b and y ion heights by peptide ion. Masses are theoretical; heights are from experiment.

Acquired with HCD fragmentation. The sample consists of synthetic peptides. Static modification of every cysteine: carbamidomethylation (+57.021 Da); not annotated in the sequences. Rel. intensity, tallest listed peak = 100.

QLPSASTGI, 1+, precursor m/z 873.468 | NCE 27
[
632.33 = 100 (y7)
242.15 = 7 (b2)
497.27 = 6 (b5)
584.30 = 5 (b6)
742.37 = 4 (b8)
745.41 = 4 (y8)
377.20 = 3 (y4)
448.24 = 3 (y5)
685.35 = 3 (b7)
290.17 = 2 (y3)
339.20 = 2 (b3)
189.12 = 1 (y2)
]

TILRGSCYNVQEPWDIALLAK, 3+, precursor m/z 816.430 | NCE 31
[
1026.60 = 100 (y9)
513.80 = 73 (y9++)
1065.51 = 64 (b9)
582.80 = 40 (b10++)
533.26 = 35 (b9++)
1164.58 = 30 (b10)
1155.64 = 27 (y10)
951.47 = 26 (b8)
788.41 = 25 (b7)
215.14 = 24 (b2)
743.47 = 23 (y7)
515.36 = 22 (y5)
218.15 = 20 (y2)
1421.68 = 20 (b12)
331.23 = 16 (y3)
929.55 = 16 (y8)
444.32 = 15 (y4)
711.35 = 14 (b12++)
1283.70 = 14 (y11)
147.11 = 11 (y1)
484.32 = 9 (b4)
1292.64 = 9 (b11)
476.24 = 5 (b8++)
394.71 = 3 (b7++)
541.35 = 3 (b5)
646.82 = 3 (b11++)
1382.77 = 3 (y12)
328.22 = 2 (b3)
1002.49 = 2 (b17++)
1117.08 = 2 (y19++)
465.28 = 1 (y8++)
]

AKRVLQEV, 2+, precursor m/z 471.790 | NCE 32
[
696.45 = 100 (b6)
568.39 = 56 (b5)
825.49 = 55 (b7)
118.09 = 46 (y1)
413.25 = 37 (b7++)
743.44 = 26 (y6)
356.24 = 19 (b3)
348.73 = 17 (b6++)
455.31 = 14 (b4)
247.13 = 7 (y2)
200.14 = 6 (b2)
284.70 = 6 (b5++)
871.54 = 4 (y7)
]

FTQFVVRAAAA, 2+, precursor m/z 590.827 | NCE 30
[
804.47 = 100 (y8)
657.40 = 63 (y7)
558.34 = 54 (y6)
932.53 = 50 (y9)
459.27 = 30 (y5)
161.09 = 28 (y2)
249.12 = 25 (b2)
377.18 = 18 (b3)
1020.56 = 14 (b9)
524.25 = 11 (b4)
475.27 = 10 (b8++)
1033.58 = 9 (y10)
439.75 = 8 (b7++)
949.53 = 6 (b8)
466.77 = 5 (y9++)
510.78 = 5 (b9++)
878.49 = 4 (b7)
232.13 = 3 (y3)
623.32 = 3 (b5)
]

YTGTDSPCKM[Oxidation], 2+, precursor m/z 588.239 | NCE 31
[
911.36 = 100 (y8)
265.12 = 59 (b2)
551.23 = 53 (y4)
638.26 = 35 (y5)
166.05 = 31 (y1)
1012.41 = 29 (y9)
753.29 = 27 (y6)
294.15 = 18 (y2)
854.34 = 15 (y7)
506.71 = 11 (y9++)
454.18 = 6 (y3)
322.14 = 5 (b3)
423.19 = 5 (b4)
538.21 = 5 (b5)
456.18 = 4 (y8++)
]

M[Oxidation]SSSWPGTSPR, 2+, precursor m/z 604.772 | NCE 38
[
614.33 = 100 (y6)
235.07 = 28 (b2)
887.44 = 15 (y8)
974.47 = 13 (y9)
800.40 = 12 (y7)
517.27 = 9 (y5)
272.17 = 7 (y2)
1061.50 = 6 (y10)
307.67 = 5 (y6++)
359.20 = 5 (y3)
175.12 = 4 (y1)
322.11 = 3 (b3)
460.25 = 3 (y4)
409.14 = 2 (b4)
]

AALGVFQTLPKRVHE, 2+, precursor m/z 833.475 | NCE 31
[
765.44 = 100 (y6)
1254.70 = 53 (y10)
313.19 = 44 (b4)
979.57 = 39 (y8)
1107.63 = 31 (y9)
759.95 = 28 (b14++)
412.26 = 26 (b5)
705.90 = 25 (y12++)
627.85 = 23 (y10++)
762.44 = 23 (y13++)
878.52 = 23 (y7)
285.12 = 19 (y2)
540.29 = 13 (y4)
1410.79 = 10 (y12)
559.32 = 9 (b6)
384.19 = 8 (y3)
677.39 = 8 (y11++)
788.43 = 8 (b8)
1381.83 = 7 (b13)
148.06 = 5 (y1)
256.17 = 5 (b3)
668.38 = 5 (y5)
901.51 = 5 (b9)
143.08 = 4 (b2)
1282.76 = 4 (b12)
]

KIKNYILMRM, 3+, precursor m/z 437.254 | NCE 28
[
550.28 = 100 (y4)
437.20 = 25 (y3)
647.39 = 10 (b5)
663.37 = 10 (y5)
380.74 = 7 (b6++)
275.65 = 5 (y4++)
324.20 = 5 (b5++)
591.33 = 5 (y9++)
534.79 = 4 (y8++)
306.16 = 3 (y2)
760.47 = 3 (b6)
242.19 = 2 (b2)
940.47 = 2 (y7)
484.32 = 1 (b4)
826.43 = 1 (y6)
]

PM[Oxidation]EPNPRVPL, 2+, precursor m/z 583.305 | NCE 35
[
792.47 = 100 (y7)
245.10 = 62 (b2)
229.15 = 41 (y2)
921.52 = 35 (y8)
374.14 = 31 (b3)
581.38 = 22 (y5)
419.70 = 10 (b7++)
1068.55 = 9 (y9)
396.74 = 8 (y7++)
132.10 = 6 (y1)
695.42 = 6 (y6)
469.23 = 4 (b8++)
937.46 = 4 (b8)
484.32 = 3 (y4)
585.23 = 3 (b5)
838.39 = 3 (b7)
328.22 = 2 (y3)
517.76 = 2 (b9++)
534.78 = 1 (y9++)
]

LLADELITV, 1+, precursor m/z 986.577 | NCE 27
[
655.37 = 100 (b6)
542.28 = 59 (b5)
768.45 = 31 (b7)
869.50 = 10 (b8)
413.24 = 9 (b4)
227.18 = 5 (b2)
219.13 = 2 (y2)
298.21 = 2 (b3)
]

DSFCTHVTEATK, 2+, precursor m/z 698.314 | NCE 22
[
640.80 = 100 (y11++)
597.28 = 85 (y10++)
523.75 = 43 (y9++)
785.42 = 42 (y7)
886.46 = 40 (y8)
549.29 = 33 (y5)
1046.49 = 33 (y9)
319.20 = 28 (y3)
648.36 = 24 (y6)
847.34 = 24 (b7)
1077.43 = 21 (b9)
147.11 = 20 (y1)
1148.47 = 20 (b10)
1249.52 = 18 (b11)
248.16 = 17 (y2)
748.27 = 17 (b6)
448.24 = 10 (y4)
948.39 = 10 (b8)
510.17 = 9 (b4)
350.13 = 7 (b3)
203.07 = 6 (b2)
625.26 = 5 (b11++)
1193.56 = 5 (y10)
611.21 = 4 (b5)
443.74 = 2 (y8++)
574.74 = 2 (b10++)
]

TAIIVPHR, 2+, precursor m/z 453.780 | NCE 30
[
621.38 = 100 (y5)
409.23 = 76 (y3)
508.30 = 64 (y4)
173.09 = 47 (b2)
734.47 = 47 (y6)
286.18 = 34 (b3)
175.12 = 17 (y1)
399.26 = 7 (b4)
254.65 = 4 (y4++)
367.74 = 4 (y6++)
805.50 = 4 (y7)
312.18 = 3 (y2)
]